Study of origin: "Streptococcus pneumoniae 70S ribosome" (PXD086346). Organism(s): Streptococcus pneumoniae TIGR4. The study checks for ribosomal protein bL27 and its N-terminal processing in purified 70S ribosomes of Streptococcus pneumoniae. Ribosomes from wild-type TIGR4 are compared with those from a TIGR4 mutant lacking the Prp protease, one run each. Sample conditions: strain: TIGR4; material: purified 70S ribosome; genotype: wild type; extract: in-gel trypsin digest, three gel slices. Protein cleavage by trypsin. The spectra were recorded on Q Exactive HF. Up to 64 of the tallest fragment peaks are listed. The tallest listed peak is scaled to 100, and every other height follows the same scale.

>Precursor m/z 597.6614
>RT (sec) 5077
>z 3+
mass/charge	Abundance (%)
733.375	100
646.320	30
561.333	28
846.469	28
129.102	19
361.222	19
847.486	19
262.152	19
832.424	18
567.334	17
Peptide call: KSDAMLVSLIGDSIVSR
Estimated confidence: probable
Modifications: none; Formula: C76H135N21O26S; Theoretical neutral mass: 1789.9608 Da; Error: +0.9 ppm; Bonds covered: 7 of 16; Protein's organism: Streptococcus pneumoniae; Residues the ladder does not order: K1-L6, V7-S8, G11-D12, S13-I14, S16-R17
What each peak is: 262.152 (y2); 361.222 (y3); 561.333 (y5); 646.320 (b6); 733.375 (y7); 832.424 (b8); 846.469 (y8)